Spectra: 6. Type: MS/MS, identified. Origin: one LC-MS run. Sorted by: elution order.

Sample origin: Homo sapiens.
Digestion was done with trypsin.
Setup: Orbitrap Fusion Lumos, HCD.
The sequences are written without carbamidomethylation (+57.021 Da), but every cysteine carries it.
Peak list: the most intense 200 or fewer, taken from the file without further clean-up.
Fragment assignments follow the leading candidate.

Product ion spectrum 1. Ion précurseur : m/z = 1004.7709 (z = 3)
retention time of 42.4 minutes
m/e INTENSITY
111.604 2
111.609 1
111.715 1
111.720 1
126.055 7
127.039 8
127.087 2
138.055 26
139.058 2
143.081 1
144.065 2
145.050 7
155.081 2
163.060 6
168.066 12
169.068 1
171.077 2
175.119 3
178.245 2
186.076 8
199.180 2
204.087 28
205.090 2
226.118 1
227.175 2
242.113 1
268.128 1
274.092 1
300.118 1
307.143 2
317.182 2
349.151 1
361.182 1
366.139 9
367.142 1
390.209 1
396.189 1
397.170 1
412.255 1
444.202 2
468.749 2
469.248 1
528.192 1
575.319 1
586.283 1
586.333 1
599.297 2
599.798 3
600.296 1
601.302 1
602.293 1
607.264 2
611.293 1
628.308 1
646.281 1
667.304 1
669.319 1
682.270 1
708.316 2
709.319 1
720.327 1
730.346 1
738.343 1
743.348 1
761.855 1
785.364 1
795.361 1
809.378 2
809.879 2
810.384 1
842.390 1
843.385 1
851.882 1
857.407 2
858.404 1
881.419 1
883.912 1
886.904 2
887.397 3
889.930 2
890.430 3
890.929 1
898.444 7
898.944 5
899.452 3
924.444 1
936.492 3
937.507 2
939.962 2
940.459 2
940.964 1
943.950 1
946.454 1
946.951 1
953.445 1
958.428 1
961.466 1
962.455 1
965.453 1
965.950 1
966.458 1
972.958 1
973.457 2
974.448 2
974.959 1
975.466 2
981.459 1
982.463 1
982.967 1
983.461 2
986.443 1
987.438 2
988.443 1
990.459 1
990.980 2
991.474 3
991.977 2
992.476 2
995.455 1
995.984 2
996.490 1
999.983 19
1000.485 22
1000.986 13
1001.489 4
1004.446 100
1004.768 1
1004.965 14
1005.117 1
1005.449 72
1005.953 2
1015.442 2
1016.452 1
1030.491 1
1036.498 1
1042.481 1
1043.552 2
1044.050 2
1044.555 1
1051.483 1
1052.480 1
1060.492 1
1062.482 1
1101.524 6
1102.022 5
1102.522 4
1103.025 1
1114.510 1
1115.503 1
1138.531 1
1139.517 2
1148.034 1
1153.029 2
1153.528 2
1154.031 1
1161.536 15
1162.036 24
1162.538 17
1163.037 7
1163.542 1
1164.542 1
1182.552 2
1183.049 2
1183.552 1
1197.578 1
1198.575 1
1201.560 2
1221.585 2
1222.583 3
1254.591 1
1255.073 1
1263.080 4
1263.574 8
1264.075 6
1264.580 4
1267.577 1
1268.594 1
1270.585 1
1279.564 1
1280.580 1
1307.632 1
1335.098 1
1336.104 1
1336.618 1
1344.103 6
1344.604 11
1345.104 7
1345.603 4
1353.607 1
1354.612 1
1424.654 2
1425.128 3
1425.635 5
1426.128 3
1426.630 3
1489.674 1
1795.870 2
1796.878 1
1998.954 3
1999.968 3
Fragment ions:
* 138.055 = HexNAc fragment
* 139.058 = HexNAc fragment isotope
* 144.065 = HexNAc fragment
* 168.066 = HexNAc-2H2O
* 169.068 = HexNAc-2H2O isotope
* 186.076 = HexNAc-H2O
* 199.180 = a2
* 204.087 = HexNAc
* 205.090 = HexNAc isotope
* 227.175 = b2
* 307.143 = y2
* 349.151 = int ANY
* 366.139 = HexHexNAc
* 367.142 = HexHexNAc isotope
* 444.202 = y3
* 528.192 = Hex2HexNAc
* 599.297 = Y0+++
* 602.293 = y10-H2O++
* 607.264 = y4
* 611.293 = y10++
* 708.316 = y5
* 709.319 = y5 isotope
* 898.444 = Y0++
* 898.944 = Y0++ isotope
* 899.452 = Y0++ 2nd isotope
* 999.983 = Y1++
* 1000.485 = Y1++ isotope
* 1000.986 = Y1++ 2nd isotope
* 1001.489 = Y1++ 3rd isotope
* 1004.768 = prec+++
* 1101.524 = Y2++
* 1102.022 = Y2++ isotope
* 1102.522 = Y2++ 2nd isotope
* 1103.025 = Y2++ 3rd isotope
* 1182.552 = Y3++
* 1183.049 = Y3++ isotope
* 1183.552 = Y3++ 2nd isotope
* 1221.585 = y10
* 1222.583 = y10 isotope
* 1263.574 = Y4++
* 1264.075 = Y4++ isotope
* 1264.580 = Y4++ 2nd isotope
* 1344.604 = Y5++
* 1345.104 = Y5++ isotope
* 1345.603 = Y5++ 2nd isotope
* 1795.870 = Y0
* 1796.878 = Y0 isotope
* 1998.954 = Y1
* 1999.968 = Y1 isotope
Candidate: LLANYASQN(HexNAc2Hex5)ITYHCK
Conf.: 90%

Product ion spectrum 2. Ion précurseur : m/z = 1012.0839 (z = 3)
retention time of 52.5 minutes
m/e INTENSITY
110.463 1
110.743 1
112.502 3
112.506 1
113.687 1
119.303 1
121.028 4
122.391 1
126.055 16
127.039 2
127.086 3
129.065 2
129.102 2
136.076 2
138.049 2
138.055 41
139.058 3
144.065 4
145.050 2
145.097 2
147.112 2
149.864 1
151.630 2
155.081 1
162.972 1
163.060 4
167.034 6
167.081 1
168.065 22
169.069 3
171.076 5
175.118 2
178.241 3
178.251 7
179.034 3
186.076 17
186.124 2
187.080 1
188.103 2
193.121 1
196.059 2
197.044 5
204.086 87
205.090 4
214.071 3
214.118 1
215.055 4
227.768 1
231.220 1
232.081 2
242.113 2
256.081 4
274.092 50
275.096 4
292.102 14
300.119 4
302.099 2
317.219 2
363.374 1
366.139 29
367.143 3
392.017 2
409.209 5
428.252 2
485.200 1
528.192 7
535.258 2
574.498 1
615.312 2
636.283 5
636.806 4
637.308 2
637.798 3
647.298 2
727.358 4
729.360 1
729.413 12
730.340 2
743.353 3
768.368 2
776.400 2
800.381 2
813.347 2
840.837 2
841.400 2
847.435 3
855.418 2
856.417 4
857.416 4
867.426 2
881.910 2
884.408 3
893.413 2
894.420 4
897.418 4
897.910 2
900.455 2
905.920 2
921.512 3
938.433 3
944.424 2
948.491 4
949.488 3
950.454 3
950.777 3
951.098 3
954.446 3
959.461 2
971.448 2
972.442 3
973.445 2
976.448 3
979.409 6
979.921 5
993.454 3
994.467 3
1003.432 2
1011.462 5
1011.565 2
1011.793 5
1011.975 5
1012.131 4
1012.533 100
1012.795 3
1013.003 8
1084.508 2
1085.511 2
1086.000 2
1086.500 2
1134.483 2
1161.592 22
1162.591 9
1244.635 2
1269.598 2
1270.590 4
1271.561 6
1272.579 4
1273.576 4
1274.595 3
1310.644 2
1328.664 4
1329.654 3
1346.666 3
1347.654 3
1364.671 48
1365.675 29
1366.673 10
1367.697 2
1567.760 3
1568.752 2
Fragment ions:
* 129.102 = y1-H2O
* 138.055 = HexNAc fragment
* 139.058 = HexNAc fragment isotope
* 144.065 = HexNAc fragment
* 147.112 = y1
* 168.065 = HexNAc-2H2O
* 169.069 = HexNAc-2H2O isotope
* 186.076 = HexNAc-H2O
* 186.124 = a2
* 187.080 = HexNAc-H2O isotope
* 204.086 = HexNAc
* 205.090 = HexNAc isotope
* 274.092 = NeuAc-H2O
* 275.096 = NeuAc-H2O isotope
* 292.102 = NeuAc
* 366.139 = HexHexNAc
* 367.143 = HexHexNAc isotope
* 528.192 = Hex2HexNAc
* 535.258 = y4
* 776.400 = y6
* 847.435 = y7
* 900.455 = b8
* 948.491 = y8
* 949.488 = y8 isotope
* 1161.592 = Y0
* 1162.591 = Y0 isotope
* 1364.671 = Y1
* 1365.675 = Y1 isotope
* 1366.673 = Y1 2nd isotope
* 1567.760 = Y2
* 1568.752 = Y2 isotope
Candidate: N(HexNAc3Hex6NeuAc1)VTAQICIDK
Conf.: 90%

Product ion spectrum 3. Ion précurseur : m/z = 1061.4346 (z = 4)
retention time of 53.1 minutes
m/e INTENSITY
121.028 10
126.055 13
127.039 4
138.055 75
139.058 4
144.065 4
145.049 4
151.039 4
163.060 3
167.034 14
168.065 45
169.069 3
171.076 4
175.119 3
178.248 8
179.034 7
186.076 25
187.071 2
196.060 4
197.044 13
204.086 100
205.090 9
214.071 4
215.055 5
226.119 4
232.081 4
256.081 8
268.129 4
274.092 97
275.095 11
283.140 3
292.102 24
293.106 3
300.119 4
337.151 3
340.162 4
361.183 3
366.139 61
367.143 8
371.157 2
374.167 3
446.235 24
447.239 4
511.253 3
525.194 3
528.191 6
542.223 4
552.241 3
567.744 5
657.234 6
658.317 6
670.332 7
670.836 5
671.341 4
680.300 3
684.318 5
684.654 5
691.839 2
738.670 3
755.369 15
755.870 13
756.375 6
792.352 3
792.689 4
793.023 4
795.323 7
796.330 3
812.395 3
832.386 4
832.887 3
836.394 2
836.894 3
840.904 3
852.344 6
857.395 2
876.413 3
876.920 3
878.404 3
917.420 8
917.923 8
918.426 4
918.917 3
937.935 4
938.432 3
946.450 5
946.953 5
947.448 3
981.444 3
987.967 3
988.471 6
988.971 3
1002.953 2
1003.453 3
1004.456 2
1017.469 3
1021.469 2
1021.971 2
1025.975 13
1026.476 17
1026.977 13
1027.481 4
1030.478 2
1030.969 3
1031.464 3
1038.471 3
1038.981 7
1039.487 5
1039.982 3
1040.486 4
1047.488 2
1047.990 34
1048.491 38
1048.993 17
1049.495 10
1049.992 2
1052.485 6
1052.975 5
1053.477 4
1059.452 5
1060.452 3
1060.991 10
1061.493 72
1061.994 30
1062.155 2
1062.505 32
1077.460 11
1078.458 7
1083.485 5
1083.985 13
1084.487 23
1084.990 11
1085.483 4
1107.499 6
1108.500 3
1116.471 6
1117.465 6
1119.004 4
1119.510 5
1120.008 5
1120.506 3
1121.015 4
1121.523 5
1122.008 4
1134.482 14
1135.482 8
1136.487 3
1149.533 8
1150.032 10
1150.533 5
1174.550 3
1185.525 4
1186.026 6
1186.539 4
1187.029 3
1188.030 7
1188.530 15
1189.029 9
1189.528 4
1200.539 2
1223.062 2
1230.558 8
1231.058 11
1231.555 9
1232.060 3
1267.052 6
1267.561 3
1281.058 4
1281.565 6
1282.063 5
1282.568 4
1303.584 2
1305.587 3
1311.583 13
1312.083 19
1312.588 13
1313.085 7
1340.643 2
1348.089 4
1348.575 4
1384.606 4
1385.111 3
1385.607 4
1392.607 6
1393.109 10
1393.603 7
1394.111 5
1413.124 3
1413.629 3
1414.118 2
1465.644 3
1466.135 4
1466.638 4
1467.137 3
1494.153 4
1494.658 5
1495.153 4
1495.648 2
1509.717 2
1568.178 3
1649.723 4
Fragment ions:
* 138.055 = HexNAc fragment
* 139.058 = HexNAc fragment isotope
* 144.065 = HexNAc fragment
* 168.065 = HexNAc-2H2O
* 169.069 = HexNAc-2H2O isotope
* 175.119 = y1
* 186.076 = HexNAc-H2O
* 204.086 = HexNAc
* 205.090 = HexNAc isotope
* 274.092 = NeuAc-H2O
* 275.095 = NeuAc-H2O isotope
* 292.102 = NeuAc
* 293.106 = NeuAc isotope
* 300.119 = int DPS
* 366.139 = HexHexNAc
* 367.143 = HexHexNAc isotope
* 446.235 = y4
* 447.239 = y4 isotope
* 528.191 = Hex2HexNAc
* 657.234 = HexHexNAcNeuAc
* 658.317 = y6
* 878.404 = y8
* 946.450 = Y0++
* 946.953 = Y0++ isotope
* 947.448 = Y0++ 2nd isotope
* 1047.990 = Y1++
* 1048.491 = Y1++ isotope
* 1048.993 = Y1++ 2nd isotope
* 1049.495 = Y1++ 3rd isotope
* 1107.499 = y10
* 1108.500 = y10 isotope
* 1149.533 = Y2++
* 1150.032 = Y2++ isotope
* 1150.533 = Y2++ 2nd isotope
* 1230.558 = Y3++
* 1231.058 = Y3++ isotope
* 1231.555 = Y3++ 2nd isotope
* 1232.060 = Y3++ 3rd isotope
* 1311.583 = Y4++
* 1312.083 = Y4++ isotope
* 1312.588 = Y4++ 2nd isotope
* 1313.085 = Y4++ 3rd isotope
* 1392.607 = Y5++
* 1393.109 = Y5++ isotope
* 1393.603 = Y5++ 2nd isotope
* 1394.111 = Y5++ 3rd isotope
Candidate: TVYVHAN(HexNAc4Hex5Fuc1NeuAc2)QTGYPDPSSR
Conf.: 90%

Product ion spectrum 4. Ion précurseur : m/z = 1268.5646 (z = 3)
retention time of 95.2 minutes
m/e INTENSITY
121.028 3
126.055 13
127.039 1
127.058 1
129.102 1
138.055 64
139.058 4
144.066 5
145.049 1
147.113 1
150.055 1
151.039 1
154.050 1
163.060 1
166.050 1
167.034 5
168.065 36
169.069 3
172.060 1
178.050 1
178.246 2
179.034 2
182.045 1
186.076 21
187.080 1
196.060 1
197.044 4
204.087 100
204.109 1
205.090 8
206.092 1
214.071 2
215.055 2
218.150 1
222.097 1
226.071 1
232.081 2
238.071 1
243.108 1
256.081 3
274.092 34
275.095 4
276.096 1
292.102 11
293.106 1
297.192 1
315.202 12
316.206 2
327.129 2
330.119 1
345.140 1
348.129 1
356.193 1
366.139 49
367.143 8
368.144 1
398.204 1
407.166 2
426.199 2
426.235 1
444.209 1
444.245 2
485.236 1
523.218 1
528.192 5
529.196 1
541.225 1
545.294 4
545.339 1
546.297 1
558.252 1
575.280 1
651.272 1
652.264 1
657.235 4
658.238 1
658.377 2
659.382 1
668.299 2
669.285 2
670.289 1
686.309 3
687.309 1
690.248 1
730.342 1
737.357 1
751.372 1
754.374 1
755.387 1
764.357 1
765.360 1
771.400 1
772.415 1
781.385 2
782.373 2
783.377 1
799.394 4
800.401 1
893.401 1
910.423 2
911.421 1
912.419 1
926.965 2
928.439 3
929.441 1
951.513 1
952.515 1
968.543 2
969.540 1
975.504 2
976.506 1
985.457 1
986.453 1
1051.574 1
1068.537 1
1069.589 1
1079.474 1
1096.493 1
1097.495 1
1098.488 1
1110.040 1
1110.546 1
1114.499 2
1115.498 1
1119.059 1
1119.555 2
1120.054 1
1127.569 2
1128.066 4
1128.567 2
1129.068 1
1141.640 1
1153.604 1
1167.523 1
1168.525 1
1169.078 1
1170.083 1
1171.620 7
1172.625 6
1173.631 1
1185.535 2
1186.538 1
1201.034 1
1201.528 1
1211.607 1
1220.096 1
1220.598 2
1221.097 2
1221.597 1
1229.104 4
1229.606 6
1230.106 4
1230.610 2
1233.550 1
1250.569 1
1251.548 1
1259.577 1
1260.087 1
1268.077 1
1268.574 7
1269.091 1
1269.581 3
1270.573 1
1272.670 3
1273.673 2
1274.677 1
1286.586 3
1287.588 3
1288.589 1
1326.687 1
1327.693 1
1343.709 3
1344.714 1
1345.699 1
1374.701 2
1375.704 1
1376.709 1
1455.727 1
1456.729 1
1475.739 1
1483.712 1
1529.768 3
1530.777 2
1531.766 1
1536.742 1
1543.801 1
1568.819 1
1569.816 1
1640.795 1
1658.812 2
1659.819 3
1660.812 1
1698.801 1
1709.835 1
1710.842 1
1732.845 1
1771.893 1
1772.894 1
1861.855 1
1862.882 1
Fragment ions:
* 129.102 = y1-H2O
* 138.055 = HexNAc fragment
* 139.058 = HexNAc fragment isotope
* 144.066 = HexNAc fragment
* 168.065 = HexNAc-2H2O
* 169.069 = HexNAc-2H2O isotope
* 186.076 = HexNAc-H2O
* 187.080 = HexNAc-H2O isotope
* 204.087 = HexNAc
* 205.090 = HexNAc isotope
* 206.092 = HexNAc 2nd isotope
* 243.108 = int NQ
* 274.092 = NeuAc-H2O
* 275.095 = NeuAc-H2O isotope
* 276.096 = NeuAc-H2O 2nd isotope
* 292.102 = NeuAc
* 293.106 = NeuAc isotope
* 297.192 = y3-H2O
* 315.202 = y3
* 316.206 = y3 isotope
* 327.129 = b4-H2O
* 345.140 = b4
* 356.193 = int NQI
* 366.139 = HexHexNAc
* 367.143 = HexHexNAc isotope
* 368.144 = HexHexNAc 2nd isotope
* 426.199 = b5-H2O
* 426.235 = y4-H2O
* 444.209 = b5
* 444.245 = y4
* 485.236 = int NQIE
* 528.192 = Hex2HexNAc
* 529.196 = Hex2HexNAc isotope
* 545.294 = y5
* 546.297 = y5 isotope
* 558.252 = b6
* 657.235 = HexHexNAcNeuAc
* 658.238 = HexHexNAcNeuAc isotope
* 658.377 = y6
* 659.382 = y6 isotope
* 668.299 = b7-H2O
* 669.285 = b7-NH3
* 670.289 = b7-NH3 isotope
* 686.309 = b7
* 687.309 = b7 isotope
* 771.400 = a8
* 781.385 = b8-H2O
* 782.373 = b8-NH3
* 783.377 = b8-NH3 isotope
* 799.394 = b8
* 800.401 = b8 isotope
* 910.423 = b9-H2O
* 911.421 = b9-H2O isotope
* 912.419 = b9-H2O 2nd isotope
* 928.439 = b9
* 929.441 = b9 isotope
* 968.543 = y9
* 969.540 = y9 isotope
* 1114.499 = b11
* 1115.498 = b11 isotope
* 1127.569 = Y0++
* 1128.066 = Y0++ isotope
* 1128.567 = Y0++ 2nd isotope
* 1129.068 = Y0++ 3rd isotope
* 1167.523 = b12-H2O
* 1168.525 = b12-H2O isotope
* 1185.535 = b12
* 1186.538 = b12 isotope
* 1229.104 = Y1++
* 1229.606 = Y1++ isotope
* 1230.106 = Y1++ 2nd isotope
* 1230.610 = Y1++ 3rd isotope
* 1286.586 = b13
* 1287.588 = b13 isotope
* 1288.589 = b13 2nd isotope
* 1326.687 = y13
* 1327.693 = y13 isotope
* 1455.727 = y14
* 1456.729 = y14 isotope
Candidate: ADGTVNQIEGEATPVN(HexNAc3Hex4NeuAc1)LTEPAK selected as M+1
Conf.: 90%

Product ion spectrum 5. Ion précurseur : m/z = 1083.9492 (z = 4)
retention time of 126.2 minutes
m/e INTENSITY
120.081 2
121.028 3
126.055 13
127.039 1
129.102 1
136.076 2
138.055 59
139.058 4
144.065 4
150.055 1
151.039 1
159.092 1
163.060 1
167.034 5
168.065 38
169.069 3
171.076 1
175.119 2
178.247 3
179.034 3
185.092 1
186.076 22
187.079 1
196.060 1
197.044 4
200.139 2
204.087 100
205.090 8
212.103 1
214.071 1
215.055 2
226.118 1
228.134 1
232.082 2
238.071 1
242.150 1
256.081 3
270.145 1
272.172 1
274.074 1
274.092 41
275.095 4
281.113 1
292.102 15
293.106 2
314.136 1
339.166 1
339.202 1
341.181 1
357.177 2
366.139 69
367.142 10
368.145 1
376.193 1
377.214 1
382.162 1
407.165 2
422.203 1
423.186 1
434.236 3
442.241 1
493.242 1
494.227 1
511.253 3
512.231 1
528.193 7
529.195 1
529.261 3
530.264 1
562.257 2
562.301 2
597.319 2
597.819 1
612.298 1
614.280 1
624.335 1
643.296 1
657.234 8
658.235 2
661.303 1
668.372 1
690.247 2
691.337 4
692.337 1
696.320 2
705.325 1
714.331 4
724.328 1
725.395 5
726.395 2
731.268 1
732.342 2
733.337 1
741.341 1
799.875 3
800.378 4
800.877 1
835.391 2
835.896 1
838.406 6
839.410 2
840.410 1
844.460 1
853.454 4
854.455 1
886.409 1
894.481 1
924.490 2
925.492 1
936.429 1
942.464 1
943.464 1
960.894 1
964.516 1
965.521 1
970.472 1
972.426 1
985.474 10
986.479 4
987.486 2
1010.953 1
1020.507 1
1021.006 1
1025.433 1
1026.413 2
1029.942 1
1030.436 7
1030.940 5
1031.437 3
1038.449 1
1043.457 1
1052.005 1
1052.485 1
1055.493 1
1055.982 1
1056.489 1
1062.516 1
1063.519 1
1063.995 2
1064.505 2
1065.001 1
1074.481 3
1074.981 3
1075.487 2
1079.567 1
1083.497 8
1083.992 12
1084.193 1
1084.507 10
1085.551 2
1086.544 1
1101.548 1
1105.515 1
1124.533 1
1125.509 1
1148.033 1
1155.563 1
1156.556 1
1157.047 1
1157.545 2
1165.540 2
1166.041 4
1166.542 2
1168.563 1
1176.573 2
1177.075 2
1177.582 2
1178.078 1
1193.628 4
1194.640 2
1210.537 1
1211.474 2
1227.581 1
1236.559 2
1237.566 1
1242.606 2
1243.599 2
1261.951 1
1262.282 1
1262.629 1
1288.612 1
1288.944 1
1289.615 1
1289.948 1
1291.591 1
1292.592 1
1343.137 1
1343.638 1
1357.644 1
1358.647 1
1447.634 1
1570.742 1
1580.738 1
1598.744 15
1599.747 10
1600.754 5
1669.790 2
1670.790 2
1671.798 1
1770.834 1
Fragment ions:
* 120.081 = imm F
* 138.055 = HexNAc fragment
* 139.058 = HexNAc fragment isotope
* 144.065 = HexNAc fragment
* 168.065 = HexNAc-2H2O
* 169.069 = HexNAc-2H2O isotope
* 175.119 = y1
* 186.076 = HexNAc-H2O
* 187.079 = HexNAc-H2O isotope
* 200.139 = int NL-CO
* 204.087 = HexNAc
* 205.090 = HexNAc isotope
* 226.118 = int APG
* 228.134 = int NL
* 270.145 = int TAP
* 274.092 = NeuAc-H2O
* 275.095 = NeuAc-H2O isotope
* 292.102 = NeuAc
* 293.106 = NeuAc isotope
* 339.166 = b3-H2O
* 357.177 = b3
* 366.139 = HexHexNAc
* 367.142 = HexHexNAc isotope
* 368.145 = HexHexNAc 2nd isotope
* 377.214 = y3
* 434.236 = y4
* 493.242 = y8++
* 511.253 = b5-H2O
* 528.193 = Hex2HexNAc
* 529.195 = Hex2HexNAc isotope
* 529.261 = b5
* 530.264 = b5 isotope
* 657.234 = HexHexNAcNeuAc
* 658.235 = HexHexNAcNeuAc isotope
* 691.337 = y6
* 692.337 = y6 isotope
* 714.331 = y13-NH3++
* 799.875 = y15++
* 800.378 = y15++ isotope
* 800.877 = y15++ 2nd isotope
* 835.391 = y16++
* 835.896 = y16++ isotope
* 838.406 = y7
* 839.410 = y7 isotope
* 840.410 = y7 2nd isotope
* 985.474 = y8
* 986.479 = y8 isotope
* 987.486 = y8 2nd isotope
* 1063.995 = Y0++
* 1064.505 = Y0++ isotope
* 1065.001 = Y0++ 2nd isotope
* 1165.540 = Y1++
* 1166.041 = Y1++ isotope
* 1166.542 = Y1++ 2nd isotope
* 1242.606 = y11
* 1243.599 = y11 isotope
* 1580.738 = y15-H2O
* 1598.744 = y15
* 1599.747 = y15 isotope
* 1600.754 = y15 2nd isotope
* 1669.790 = y16
* 1670.790 = y16 isotope
* 1671.798 = y16 2nd isotope
* 1770.834 = y17
Candidate: EN(HexNAc4Hex5NeuAc2)LTAPGSDSAVFFEQGTTR selected as M+1
Conf.: 90%

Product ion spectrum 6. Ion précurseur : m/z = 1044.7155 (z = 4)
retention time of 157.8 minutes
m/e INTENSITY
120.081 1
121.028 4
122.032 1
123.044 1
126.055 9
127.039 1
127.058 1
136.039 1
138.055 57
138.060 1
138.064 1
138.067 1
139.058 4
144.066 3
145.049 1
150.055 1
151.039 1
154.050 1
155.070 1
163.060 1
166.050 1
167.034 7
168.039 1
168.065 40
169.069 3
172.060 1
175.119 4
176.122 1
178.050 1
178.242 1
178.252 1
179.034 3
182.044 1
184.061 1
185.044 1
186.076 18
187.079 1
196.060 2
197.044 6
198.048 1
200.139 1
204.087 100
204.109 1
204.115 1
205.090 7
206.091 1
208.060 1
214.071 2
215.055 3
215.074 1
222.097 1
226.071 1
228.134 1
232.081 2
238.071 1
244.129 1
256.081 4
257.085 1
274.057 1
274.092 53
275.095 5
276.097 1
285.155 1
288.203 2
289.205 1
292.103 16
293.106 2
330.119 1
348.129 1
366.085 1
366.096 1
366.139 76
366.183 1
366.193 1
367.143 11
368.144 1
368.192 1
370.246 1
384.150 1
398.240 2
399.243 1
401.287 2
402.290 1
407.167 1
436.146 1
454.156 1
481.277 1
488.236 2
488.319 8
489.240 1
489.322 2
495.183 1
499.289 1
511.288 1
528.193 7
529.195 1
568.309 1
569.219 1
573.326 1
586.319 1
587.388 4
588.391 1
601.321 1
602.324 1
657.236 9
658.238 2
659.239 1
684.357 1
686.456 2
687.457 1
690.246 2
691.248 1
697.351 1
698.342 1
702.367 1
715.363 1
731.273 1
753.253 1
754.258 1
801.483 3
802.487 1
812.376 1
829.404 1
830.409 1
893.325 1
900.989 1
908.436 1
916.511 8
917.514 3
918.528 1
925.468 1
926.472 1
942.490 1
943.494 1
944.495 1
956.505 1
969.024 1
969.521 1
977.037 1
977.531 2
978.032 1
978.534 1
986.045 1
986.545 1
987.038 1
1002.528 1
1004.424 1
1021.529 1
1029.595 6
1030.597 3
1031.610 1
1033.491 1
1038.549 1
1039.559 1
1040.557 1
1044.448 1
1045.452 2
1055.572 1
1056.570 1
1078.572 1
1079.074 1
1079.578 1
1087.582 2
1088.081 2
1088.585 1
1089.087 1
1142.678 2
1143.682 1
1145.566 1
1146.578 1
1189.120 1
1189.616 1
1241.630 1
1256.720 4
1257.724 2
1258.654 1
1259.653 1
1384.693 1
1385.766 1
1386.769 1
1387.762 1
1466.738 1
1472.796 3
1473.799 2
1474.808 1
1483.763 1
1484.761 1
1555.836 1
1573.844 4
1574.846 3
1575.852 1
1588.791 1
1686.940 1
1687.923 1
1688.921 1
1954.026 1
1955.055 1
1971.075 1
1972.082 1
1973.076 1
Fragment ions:
* 138.055 = HexNAc fragment
* 144.066 = HexNAc fragment
* 168.065 = HexNAc-2H2O
* 169.069 = HexNAc-2H2O isotope
* 175.119 = y1
* 176.122 = y1 isotope
* 186.076 = HexNAc-H2O
* 187.079 = HexNAc-H2O isotope
* 200.139 = int NI-CO
* 204.087 = HexNAc
* 205.090 = HexNAc isotope
* 206.091 = HexNAc 2nd isotope
* 228.134 = int NI
* 274.092 = NeuAc-H2O
* 275.095 = NeuAc-H2O isotope
* 276.097 = NeuAc-H2O 2nd isotope
* 288.203 = y2
* 289.205 = y2 isotope
* 292.103 = NeuAc
* 293.106 = NeuAc isotope
* 366.139 = HexHexNAc
* 367.143 = HexHexNAc isotope
* 368.144 = HexHexNAc 2nd isotope
* 370.246 = a4
* 398.240 = b4
* 399.243 = b4 isotope
* 401.287 = y3
* 402.290 = y3 isotope
* 488.319 = y4
* 489.322 = y4 isotope
* 528.193 = Hex2HexNAc
* 529.195 = Hex2HexNAc isotope
* 587.388 = y5
* 588.391 = y5 isotope
* 657.236 = HexHexNAcNeuAc
* 658.238 = HexHexNAcNeuAc isotope
* 659.239 = HexHexNAcNeuAc 2nd isotope
* 686.456 = y6
* 687.457 = y6 isotope
* 801.483 = y7
* 802.487 = y7 isotope
* 916.511 = y8
* 917.514 = y8 isotope
* 942.490 = b9
* 943.494 = b9 isotope
* 944.495 = b9 2nd isotope
* 1029.595 = y9
* 1030.597 = y9 isotope
* 1031.610 = y9 2nd isotope
* 1087.582 = Y1++
* 1088.081 = Y1++ isotope
* 1088.585 = Y1++ 2nd isotope
* 1089.087 = Y1++ 3rd isotope
* 1142.678 = y10
* 1143.682 = y10 isotope
* 1256.720 = y11
* 1257.724 = y11 isotope
* 1385.766 = y12
* 1386.769 = y12 isotope
* 1387.762 = y12 2nd isotope
* 1472.796 = y13
* 1473.799 = y13 isotope
* 1474.808 = y13 2nd isotope
* 1573.844 = y14
* 1574.846 = y14 isotope
* 1575.852 = y14 2nd isotope
* 1971.075 = Y0
* 1972.082 = Y0 isotope
* 1973.076 = Y0 2nd isotope
Candidate: AVN(HexNAc4Hex5NeuAc2)ITSENLIDDVVSLIR
Conf.: 90%